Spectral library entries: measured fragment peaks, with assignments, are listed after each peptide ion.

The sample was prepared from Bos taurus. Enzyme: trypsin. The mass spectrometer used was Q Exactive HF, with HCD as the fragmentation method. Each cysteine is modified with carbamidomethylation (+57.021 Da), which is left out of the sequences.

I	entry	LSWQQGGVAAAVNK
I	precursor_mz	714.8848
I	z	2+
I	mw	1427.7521
m/e        RA %       annotation
--------------------------------
147.113    35         y1
159.092    100        W immonium
173.128    18         a2
175.119    28
195.114    17
201.123    19         b2
206.688    14
217.475    19
217.494    35
217.513    30
226.118    27
235.119    29
244.132    19         y2-NH3
258.144    14
261.155    43         y2
274.121    21
298.120    23
304.107    71
315.145    30         internal-WQ
369.195    22         b3-H2O
431.262    26         y4
502.302    27         y5
569.309    21
573.333    26         y6
729.424    16         y8
786.452    92         y9
897.468    35         y10-NH3
914.502    45         y10
1025.546   20         y11-NH3
Match confidence: confident

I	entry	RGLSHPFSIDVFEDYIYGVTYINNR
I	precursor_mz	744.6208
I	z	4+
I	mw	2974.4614
m/e        RA %       annotation
--------------------------------
143.118    17
147.113    22
159.092    31
159.112    61
169.097    16
171.113    15
173.128    21
175.118    30         y1
183.151    17
185.165    20
187.107    35
187.144    12
197.130    28
199.180    22
201.123    18
211.143    23
215.139    22
217.134    27
221.092    14
225.123    14
227.175    17
232.139    12
240.135    12
243.135    13
245.128    16
249.159    19
251.151    13
254.519    11
274.116    13
284.196    14
288.203    12
290.196    13
292.049    12
304.105    60
358.006    11
385.221    13
392.145    18         internal-FED
403.202    22         y3
458.309    56
516.288    54         y4
551.304    33         b5
555.785    14         b10^2
571.392    53
573.298    17
605.322    23         b11^2
679.355    69         y5
692.826    21
704.387    14
780.399    85         y6
797.428    17
800.890    54         b14^2
801.393    63         b14^2 M+1
812.359    18
837.380    16
868.394    13
879.461    21         y7
882.405    16
882.912    19
891.428    47
891.740    14
936.485    100        y8
1099.549   78         y9
1110.509   18
1209.600   18
Match confidence: confident